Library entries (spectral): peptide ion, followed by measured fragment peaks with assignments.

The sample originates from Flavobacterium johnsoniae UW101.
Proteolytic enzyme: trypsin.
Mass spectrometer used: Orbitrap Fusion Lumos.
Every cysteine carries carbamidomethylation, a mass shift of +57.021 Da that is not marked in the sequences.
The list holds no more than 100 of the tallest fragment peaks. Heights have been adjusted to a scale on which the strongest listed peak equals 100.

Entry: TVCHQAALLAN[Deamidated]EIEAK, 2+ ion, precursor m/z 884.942
147.112 47 y1
155.091 12
173.127 44 a2
187.070 8 internal AN[Deamidated]
199.106 8
200.138 22 y2-H2O
201.122 24 b2
215.137 11 internal EI-CO
218.149 93 y2
227.102 16
243.133 18 internal EI
245.076 23 internal N[Deamidated]E
249.097 10
253.074 13
256.164 9 internal AAL
266.123 47 internal HQ
270.101 27 internal CH-CO
281.068 18
298.096 77 internal CH
300.154 18 internal LAN[Deamidated]
314.171 8 internal IEA
315.123 11
316.113 19 internal AN[Deamidated]E
329.181 72 y3-H2O
334.150 8
337.160 9 internal HQA
339.202 8
347.191 41 y3
358.159 14 internal N[Deamidated]EI
361.152 34 b3
367.196 17
369.248 15 internal AALL
384.223 8 internal QAAL
401.200 8
407.202 12
408.197 15 internal HQAA
409.128 9
413.239 8 internal LLAN[Deamidated]
425.158 16
426.154 53 internal CHQ
429.196 30 internal LAN[Deamidated]E
441.217 11 b8++
460.274 46 y4
470.216 35 a4
480.279 12
497.190 16 internal CHQA
497.758 8 b9++
498.211 33 b4
514.283 8
515.237 45
521.281 15
542.280 9
551.200 7
553.215 7
555.312 9
558.239 10
568.227 25
571.307 10 y5-H2O
589.316 32 y5
613.317 15
626.269 55 b5
634.365 9
679.292 10 b6-H2O
681.310 24
684.354 11
697.305 52 b6
704.344 28 y6
704.873 11 y13++
714.461 10
742.357 8
750.332 12 b7-H2O
751.324 11
768.342 82 b7
775.379 44 y7
784.888 10 y14++
794.396 17
812.411 9
820.429 11
853.434 10 a8
863.415 17 b8-H2O
881.426 100 b8
888.464 32 y8
949.473 16
980.454 8
994.509 39 b9
1001.545 25 y9
1065.545 24 b10
1071.609 9
1072.583 46 y10
1109.502 20
1142.642 14
1143.622 70 y11
1180.572 33 b11
1253.673 9 y12-H2O
1254.655 31 y12-NH3
1271.678 31 y12
1309.615 36 b12
1357.736 9
1408.732 13 y13
1444.765 15
Chance of being right: 99%